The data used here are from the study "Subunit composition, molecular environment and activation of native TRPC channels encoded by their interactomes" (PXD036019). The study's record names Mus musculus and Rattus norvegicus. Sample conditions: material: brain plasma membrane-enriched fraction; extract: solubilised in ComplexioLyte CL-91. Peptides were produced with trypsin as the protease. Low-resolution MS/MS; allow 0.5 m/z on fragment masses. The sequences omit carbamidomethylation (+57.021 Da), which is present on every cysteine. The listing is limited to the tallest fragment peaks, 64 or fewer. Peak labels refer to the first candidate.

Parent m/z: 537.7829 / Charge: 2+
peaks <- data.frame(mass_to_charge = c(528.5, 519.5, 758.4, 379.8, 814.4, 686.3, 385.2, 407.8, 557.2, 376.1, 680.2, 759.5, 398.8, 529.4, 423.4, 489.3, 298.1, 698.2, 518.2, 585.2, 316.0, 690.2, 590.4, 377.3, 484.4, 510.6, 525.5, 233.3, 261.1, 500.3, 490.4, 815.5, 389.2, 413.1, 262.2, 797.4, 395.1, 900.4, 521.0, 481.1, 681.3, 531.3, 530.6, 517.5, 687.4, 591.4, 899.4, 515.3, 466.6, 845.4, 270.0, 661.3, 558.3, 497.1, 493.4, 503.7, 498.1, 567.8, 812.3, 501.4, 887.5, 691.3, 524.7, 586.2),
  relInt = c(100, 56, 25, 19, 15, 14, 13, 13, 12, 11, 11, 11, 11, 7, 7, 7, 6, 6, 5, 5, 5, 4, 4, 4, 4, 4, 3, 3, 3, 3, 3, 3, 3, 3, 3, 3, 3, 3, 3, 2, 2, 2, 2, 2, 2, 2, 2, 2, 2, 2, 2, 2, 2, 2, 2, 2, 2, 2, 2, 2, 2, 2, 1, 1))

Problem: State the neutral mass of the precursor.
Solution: It comes to 1073.551 Da, via (m/z − 1.00728) × 2.

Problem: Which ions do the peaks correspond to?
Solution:
- 385.2: y3+ +PIR
- 557.2: y5+ +GD
- 686.3: y6+ +E
- 814.4: y7+ +Q
- 407.8: y7++
- 481.1: y8++ +F
- 261.1: b2+ +LF
- 389.2: b3+ +Q
- 518.2: b4+ +E
- 690.2: b6+ +GD
- 900.4: b8+ +PI
- 398.8: y7-H2O++
- 528.5: parent-H2O++
- 687.4: y6+ 13C
- 691.3: b6+ 13C
- 815.5: y7+ 13C

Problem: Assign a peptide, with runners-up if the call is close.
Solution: LFQEGDPIR (99%)

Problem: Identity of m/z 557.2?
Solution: The ion y5+ accounts for m/z 557.2: the last 5 residues (GDPIR), charge 1+.

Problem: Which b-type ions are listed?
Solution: b2, b3, b4, b6 and b8.

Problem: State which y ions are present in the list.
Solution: y3, y5, y6, y7 and y8.

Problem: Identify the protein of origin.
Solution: Low affinity immunoglobulin gamma Fc region receptor III-A (Fcgr3a, Q6XPU4, Rattus norvegicus), residues 116 to 124.